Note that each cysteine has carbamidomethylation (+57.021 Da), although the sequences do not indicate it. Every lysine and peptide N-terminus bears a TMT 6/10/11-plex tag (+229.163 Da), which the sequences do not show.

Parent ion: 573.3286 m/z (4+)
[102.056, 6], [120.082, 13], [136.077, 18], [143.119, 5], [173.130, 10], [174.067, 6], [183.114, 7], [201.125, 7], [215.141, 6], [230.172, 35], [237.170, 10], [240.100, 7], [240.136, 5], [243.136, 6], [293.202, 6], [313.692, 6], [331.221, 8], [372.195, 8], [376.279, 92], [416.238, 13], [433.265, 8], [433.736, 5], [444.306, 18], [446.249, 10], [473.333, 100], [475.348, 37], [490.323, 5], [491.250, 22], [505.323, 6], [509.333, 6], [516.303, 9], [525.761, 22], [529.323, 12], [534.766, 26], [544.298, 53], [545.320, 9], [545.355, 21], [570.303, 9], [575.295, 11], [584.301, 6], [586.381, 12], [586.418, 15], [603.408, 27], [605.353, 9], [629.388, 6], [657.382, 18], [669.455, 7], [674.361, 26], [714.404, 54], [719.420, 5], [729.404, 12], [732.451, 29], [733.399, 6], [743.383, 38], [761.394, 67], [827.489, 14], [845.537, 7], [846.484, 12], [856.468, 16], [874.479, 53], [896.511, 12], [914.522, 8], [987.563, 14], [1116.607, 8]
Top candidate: GEQIGISLTDSNLM[Oxidation]LPK
Confidence: 99%
Monoisotopic mass: 2289.2656 Da; Mass error: +8.6 ppm; Order not fixed by the main ion series: G1-E2, L8-M14
Ions assigned:
  102.056 immonium E
  230.172 cleaved tag
  237.170 y2++
  376.279 y1
  416.238 b2
  473.333 y2
  516.303 a3
  544.298 b3
  586.418 y3
  629.388 a4
  657.382 b4
  669.455 y4-CH4SO
  714.404 b5
  827.489 b6
  896.511 b7-H2O
  914.522 b7

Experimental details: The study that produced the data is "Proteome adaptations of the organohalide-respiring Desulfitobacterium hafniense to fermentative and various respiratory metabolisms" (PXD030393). The sample derives from Desulfitobacterium hafniense DCB-2. The sample was digested using trypsin. The spectra come from Orbitrap Fusion Lumos, and fragmentation was by HCD.